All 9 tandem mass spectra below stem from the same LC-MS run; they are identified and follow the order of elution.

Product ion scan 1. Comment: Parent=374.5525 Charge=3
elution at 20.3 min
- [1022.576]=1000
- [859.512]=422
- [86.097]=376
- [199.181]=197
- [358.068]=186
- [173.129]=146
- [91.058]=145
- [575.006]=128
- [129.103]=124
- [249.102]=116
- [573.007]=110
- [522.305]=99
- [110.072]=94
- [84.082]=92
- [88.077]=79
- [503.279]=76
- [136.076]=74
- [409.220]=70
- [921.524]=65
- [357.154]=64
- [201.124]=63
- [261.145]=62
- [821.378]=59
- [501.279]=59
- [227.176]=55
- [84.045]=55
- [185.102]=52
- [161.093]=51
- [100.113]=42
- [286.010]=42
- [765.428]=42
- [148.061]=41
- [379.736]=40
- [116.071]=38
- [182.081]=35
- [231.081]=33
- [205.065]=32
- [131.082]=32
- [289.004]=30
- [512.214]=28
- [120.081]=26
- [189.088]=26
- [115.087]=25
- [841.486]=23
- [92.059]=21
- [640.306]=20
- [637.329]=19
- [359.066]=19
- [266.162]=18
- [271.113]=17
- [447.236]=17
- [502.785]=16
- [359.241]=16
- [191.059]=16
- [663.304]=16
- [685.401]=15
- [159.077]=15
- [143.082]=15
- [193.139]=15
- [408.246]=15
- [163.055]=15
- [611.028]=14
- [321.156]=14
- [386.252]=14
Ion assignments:
84.082 Imm-K-NH3
86.097 Imm-L/I
136.076 Imm-Y
173.129 a2
182.081 y1
201.124 b2
321.156 y2-NH3
386.252 internal-TRK
409.220 y3
501.279 internal-TRKD
502.785 y8-H2O++
503.279 y8-NH3++
522.305 y4
637.329 y5
765.428 y6
921.524 y7
1022.576 y8
Suggested sequence: VTRKDLARY (confidence 0.99)
Formula: C49H84N16O14
Theoretical neutral mass: 1120.6353 Da
Error: +0.3 ppm
Residues the ladder does not order: A7-R8

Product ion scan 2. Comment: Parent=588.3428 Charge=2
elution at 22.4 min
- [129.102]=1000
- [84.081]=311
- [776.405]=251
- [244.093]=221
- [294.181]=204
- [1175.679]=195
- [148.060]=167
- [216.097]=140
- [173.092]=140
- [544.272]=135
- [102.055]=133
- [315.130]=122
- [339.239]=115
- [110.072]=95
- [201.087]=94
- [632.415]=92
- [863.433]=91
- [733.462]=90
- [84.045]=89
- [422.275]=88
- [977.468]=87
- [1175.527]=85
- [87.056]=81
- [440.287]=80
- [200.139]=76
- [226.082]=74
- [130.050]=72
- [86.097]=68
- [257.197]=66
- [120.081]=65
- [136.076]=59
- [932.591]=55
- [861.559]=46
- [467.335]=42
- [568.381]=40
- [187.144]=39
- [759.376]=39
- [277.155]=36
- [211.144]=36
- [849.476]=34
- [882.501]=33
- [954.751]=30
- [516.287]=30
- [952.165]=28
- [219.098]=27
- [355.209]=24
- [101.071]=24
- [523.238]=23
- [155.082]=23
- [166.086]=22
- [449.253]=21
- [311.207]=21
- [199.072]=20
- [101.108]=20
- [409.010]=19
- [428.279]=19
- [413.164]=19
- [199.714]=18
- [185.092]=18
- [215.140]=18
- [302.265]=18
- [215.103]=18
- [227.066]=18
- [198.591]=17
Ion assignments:
84.045 Imm-E-H2O
84.081 Imm-K-NH3
86.097 Imm-L/I
87.056 a1
101.108 Imm-K
102.055 Imm-E
120.081 Imm-F
166.086 y1
216.097 a2
226.082 b2-H2O
227.066 b2-NH3
244.093 b2
277.155 y2-NH3
294.181 y2
315.130 b3
339.239 internal-PLK
422.275 y3
440.287 internal-KTPL
467.335 internal-PLKK
544.272 b5
632.415 y5
733.462 y6
861.559 y7
882.501 b8
932.591 y8
1175.679 precursor
Suggested sequence: NEAKTPLKKF (confidence 0.99)
Formula: C54H90N14O15
Theoretical neutral mass: 1174.6710 Da
Error: +0.0 ppm
Residues the ladder does not order: N1-E2, P6-L7

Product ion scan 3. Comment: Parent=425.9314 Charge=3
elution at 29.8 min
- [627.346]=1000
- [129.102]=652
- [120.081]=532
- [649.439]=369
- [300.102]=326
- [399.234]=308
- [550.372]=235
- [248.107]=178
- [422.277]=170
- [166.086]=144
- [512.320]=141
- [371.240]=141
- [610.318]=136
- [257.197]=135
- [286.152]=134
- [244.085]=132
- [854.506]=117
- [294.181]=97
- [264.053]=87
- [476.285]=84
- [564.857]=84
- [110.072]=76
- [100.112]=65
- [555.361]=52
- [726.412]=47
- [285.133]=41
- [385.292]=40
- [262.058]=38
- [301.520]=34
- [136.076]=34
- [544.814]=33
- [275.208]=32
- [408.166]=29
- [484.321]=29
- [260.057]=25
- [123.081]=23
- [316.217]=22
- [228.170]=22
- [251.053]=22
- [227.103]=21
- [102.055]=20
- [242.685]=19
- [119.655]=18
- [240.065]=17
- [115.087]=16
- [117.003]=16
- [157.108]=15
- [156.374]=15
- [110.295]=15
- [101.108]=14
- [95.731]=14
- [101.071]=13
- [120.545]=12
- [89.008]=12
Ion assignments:
101.108 Imm-K
102.055 Imm-E
120.081 Imm-F
166.086 y1
228.170 internal-VK
257.197 internal-KK
286.152 b2
294.181 y2
371.240 a3
385.292 internal-KKK
399.234 b3
422.277 y3
484.321 a4
512.320 b4
550.372 y4
610.318 b5-NH3
627.346 b5
649.439 y5
726.412 b6
854.506 b7
Suggested sequence: RELLDVKKKF (confidence 0.99)
Formula: C59H102N16O15
Theoretical neutral mass: 1274.7711 Da
Error: +1.0 ppm
Residues the ladder does not order: R1-E2

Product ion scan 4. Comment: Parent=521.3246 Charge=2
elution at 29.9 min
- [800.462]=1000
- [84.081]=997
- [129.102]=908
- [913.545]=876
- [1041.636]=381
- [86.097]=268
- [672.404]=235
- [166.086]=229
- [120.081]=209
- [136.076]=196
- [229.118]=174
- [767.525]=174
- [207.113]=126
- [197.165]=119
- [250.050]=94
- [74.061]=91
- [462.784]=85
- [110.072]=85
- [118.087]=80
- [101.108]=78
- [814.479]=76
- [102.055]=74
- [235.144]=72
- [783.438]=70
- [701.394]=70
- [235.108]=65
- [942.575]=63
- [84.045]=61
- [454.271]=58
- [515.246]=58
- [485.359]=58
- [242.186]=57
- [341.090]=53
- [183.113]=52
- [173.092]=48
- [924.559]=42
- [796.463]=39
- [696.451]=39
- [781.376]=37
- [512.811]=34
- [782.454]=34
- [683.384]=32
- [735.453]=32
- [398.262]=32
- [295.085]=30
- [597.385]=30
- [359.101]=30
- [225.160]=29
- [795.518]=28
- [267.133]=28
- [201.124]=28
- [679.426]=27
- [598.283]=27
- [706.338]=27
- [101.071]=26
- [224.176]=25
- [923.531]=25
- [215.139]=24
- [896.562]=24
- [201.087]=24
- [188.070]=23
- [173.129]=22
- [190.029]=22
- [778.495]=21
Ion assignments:
84.045 Imm-E-H2O
84.081 Imm-K-NH3
86.097 Imm-L/I
101.071 Imm-Q
101.108 a1
102.055 Imm-E
118.087 y1
224.176 b2-H2O
225.160 b2-NH3
229.118 y2-H2O
242.186 b2
398.262 b7++
454.271 b8-NH3++
462.784 b8++
512.811 precursor-NH3++
597.385 b5
672.404 y6
679.426 b6-NH3
696.451 b6
767.525 a7
778.495 b7-NH3
782.454 y7-H2O
783.438 y7-NH3
795.518 b7
800.462 y7
896.562 a8
913.545 y8
924.559 b8
1041.636 precursor
Suggested sequence: KLQARVVEV (confidence 0.99)
Formula: C46H84N14O13
Theoretical neutral mass: 1040.6342 Da
Error: +0.4 ppm
Residues the ladder does not order: A4-R5

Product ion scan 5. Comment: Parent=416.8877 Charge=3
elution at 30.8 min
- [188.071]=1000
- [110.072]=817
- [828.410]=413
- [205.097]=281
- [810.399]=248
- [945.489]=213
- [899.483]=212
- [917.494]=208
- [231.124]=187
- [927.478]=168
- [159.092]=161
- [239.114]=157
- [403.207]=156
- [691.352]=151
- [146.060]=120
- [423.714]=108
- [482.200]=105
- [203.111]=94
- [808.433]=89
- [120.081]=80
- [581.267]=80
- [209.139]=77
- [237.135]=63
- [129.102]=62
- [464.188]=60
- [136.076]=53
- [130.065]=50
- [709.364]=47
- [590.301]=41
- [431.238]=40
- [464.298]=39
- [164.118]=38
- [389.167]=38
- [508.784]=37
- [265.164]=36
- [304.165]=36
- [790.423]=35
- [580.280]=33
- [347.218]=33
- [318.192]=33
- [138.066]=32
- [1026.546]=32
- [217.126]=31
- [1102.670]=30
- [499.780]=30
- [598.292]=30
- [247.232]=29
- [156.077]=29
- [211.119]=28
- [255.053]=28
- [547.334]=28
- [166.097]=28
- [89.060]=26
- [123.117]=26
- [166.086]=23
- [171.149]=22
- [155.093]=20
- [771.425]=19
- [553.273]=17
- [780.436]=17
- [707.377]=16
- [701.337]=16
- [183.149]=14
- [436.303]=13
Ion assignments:
110.072 Imm-H
159.092 Imm-W
205.097 y1
209.139 internal-HV-CO
211.119 a2
237.135 internal-HV
239.114 b2
304.165 y2
423.714 b7++
464.188 b4-H2O
464.298 internal-VKHV
482.200 b4
553.273 a5
581.267 b5
691.352 b6-H2O
709.364 b6
828.410 b7-H2O
917.494 a8
927.478 b8-H2O
945.489 b8
1026.546 b9-H2O
Suggested sequence: HTQDVKHVVW (confidence 0.99)
Formula: C57H85N17O15
Theoretical neutral mass: 1247.6411 Da
Error: +0.1 ppm
Residues the ladder does not order: H1-T2, Q3-D4

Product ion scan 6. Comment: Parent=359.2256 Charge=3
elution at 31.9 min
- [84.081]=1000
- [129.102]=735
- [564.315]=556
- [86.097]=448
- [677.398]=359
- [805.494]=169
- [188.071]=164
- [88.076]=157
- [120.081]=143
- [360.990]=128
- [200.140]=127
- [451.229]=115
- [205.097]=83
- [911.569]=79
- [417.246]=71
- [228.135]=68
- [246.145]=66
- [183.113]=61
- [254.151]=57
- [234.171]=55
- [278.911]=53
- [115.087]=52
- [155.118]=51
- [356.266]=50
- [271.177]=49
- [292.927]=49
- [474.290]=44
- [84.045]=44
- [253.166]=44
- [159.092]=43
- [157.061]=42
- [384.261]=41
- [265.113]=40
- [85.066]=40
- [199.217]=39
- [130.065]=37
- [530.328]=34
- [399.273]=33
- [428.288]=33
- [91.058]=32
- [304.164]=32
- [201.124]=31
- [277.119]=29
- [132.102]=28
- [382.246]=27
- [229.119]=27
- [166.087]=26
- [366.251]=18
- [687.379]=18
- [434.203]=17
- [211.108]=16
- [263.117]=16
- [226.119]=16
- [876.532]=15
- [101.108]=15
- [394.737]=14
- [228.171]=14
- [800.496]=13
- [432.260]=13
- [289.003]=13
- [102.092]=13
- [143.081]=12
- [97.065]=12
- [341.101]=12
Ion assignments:
84.045 Imm-E-H2O
84.081 Imm-K-NH3
86.097 Imm-L/I
101.108 a1
120.081 Imm-F
166.087 y1
183.113 b2-NH3
200.140 b2
226.119 y3++
253.166 b3-H2O
254.151 b3-NH3
271.177 b3
277.119 y2-H2O
382.246 b4-NH3
384.261 internal-AAKI
394.737 y6-NH3++
399.273 b4
434.203 y3-NH3
451.229 y3
474.290 y8++
564.315 y4
677.398 y5
805.494 y6
876.532 y7
Suggested sequence: KAAKILREF (confidence 0.99)
Formula: C50H86N14O12
Theoretical neutral mass: 1074.6550 Da
Error: +0.0 ppm
Residues the ladder does not order: R7-E8

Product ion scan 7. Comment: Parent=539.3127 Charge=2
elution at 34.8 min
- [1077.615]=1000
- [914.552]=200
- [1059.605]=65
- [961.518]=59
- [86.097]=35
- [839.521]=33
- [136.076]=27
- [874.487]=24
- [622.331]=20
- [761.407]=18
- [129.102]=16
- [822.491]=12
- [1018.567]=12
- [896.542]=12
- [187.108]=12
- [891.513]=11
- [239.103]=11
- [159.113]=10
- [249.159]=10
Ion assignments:
86.097 Imm-L/I
136.076 Imm-Y
159.113 a2
187.108 b2
239.103 y2
622.331 y5
761.407 y6-NH3
822.491 b7-NH3
839.521 b7
874.487 y7-NH3
891.513 y7
896.542 b8
961.518 y8-NH3
1077.615 precursor
Suggested sequence: VSLRNLRGY (confidence 0.99)
Formula: C47H80N16O13
Theoretical neutral mass: 1076.6091 Da
Error: +1.6 ppm
Residues the ladder does not order: V1-S2, L3-R4, N5-R7

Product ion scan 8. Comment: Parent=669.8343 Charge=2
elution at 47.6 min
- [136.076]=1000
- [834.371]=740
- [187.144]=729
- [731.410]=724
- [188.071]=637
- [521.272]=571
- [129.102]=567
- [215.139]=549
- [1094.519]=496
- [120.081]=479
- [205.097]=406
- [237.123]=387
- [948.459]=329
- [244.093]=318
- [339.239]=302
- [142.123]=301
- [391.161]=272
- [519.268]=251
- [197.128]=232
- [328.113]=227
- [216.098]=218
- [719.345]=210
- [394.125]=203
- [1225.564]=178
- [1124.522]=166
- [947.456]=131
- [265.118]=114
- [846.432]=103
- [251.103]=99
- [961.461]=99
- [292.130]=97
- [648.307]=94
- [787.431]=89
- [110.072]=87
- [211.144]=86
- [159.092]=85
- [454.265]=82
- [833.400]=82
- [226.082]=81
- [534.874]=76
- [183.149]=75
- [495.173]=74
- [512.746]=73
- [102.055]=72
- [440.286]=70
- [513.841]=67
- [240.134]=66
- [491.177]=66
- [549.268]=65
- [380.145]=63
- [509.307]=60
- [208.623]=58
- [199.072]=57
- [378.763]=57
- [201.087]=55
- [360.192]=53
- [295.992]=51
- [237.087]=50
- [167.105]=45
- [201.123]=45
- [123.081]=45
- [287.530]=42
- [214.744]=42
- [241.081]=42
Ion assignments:
136.076 Imm-Y
159.092 Imm-W
187.144 a2
197.128 b2-H2O
205.097 y1
215.139 b2
292.130 y2
328.113 internal-DDP
339.239 internal-PIK
360.192 b3-H2O
380.145 internal-TYD
394.125 internal-YDD
440.286 internal-PIKT
454.265 internal-DPIK
491.177 internal-YDDP
495.173 internal-TYDD
521.272 y4
731.410 y6
846.432 y7
961.461 y8
1124.522 y9
1225.564 y10
Suggested sequence: ITYDDPIKTSW (confidence 0.99)
Formula: C62H91N13O20
Theoretical neutral mass: 1337.6503 Da
Error: +2.8 ppm
Residues the ladder does not order: P6-I7, K8-T9
Probably mixed in: NEFLDAEGRTW [z=2] - b2 244.093, b3 391.161, y4 519.268, y5 648.307, y6 719.345, y7 834.371, y8 947.456, y9 1094.519

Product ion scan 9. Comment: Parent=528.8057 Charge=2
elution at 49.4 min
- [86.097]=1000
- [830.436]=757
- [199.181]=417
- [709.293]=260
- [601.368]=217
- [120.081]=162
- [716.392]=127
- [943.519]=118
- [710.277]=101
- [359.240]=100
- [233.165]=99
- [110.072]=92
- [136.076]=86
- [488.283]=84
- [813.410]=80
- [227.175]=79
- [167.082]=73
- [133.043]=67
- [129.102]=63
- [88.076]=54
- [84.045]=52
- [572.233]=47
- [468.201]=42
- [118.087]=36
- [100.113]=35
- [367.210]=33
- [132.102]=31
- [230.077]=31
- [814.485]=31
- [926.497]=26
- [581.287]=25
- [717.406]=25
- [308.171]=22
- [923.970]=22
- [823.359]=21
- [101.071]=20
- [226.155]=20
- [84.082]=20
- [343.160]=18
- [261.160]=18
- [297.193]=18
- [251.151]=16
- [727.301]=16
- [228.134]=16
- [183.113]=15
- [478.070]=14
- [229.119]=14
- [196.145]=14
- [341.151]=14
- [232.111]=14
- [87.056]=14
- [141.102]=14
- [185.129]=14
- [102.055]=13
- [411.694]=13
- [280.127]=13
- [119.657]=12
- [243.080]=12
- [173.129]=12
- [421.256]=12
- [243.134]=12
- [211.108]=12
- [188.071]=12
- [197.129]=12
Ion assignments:
84.045 Imm-E-H2O
86.097 Imm-L/I
87.056 Imm-N
102.055 Imm-E
132.102 y1
199.181 a2
227.175 b2
228.134 internal-LN
229.119 internal-DL
230.077 internal-ND
243.134 internal-LE
343.160 internal-LND
359.240 y3
488.283 y4
601.368 y5
716.392 y6
813.410 y7-NH3
830.436 y7
926.497 y8-NH3
943.519 y8
Suggested sequence: LLNDLEARL (confidence 0.99)
Formula: C46H81N13O15
Theoretical neutral mass: 1055.5975 Da
Error: -0.6 ppm
Residues the ladder does not order: A7-R8

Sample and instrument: The sample is from Homo sapiens. The sample: material: ovarian tumor tissue; clinical group: high-grade serous ovarian carcinoma; extract: MHC class I immunoprecipitated peptides (W6/32). A protease was not used on the sample before the peptides were measured. Spectrometer: Q Exactive HF.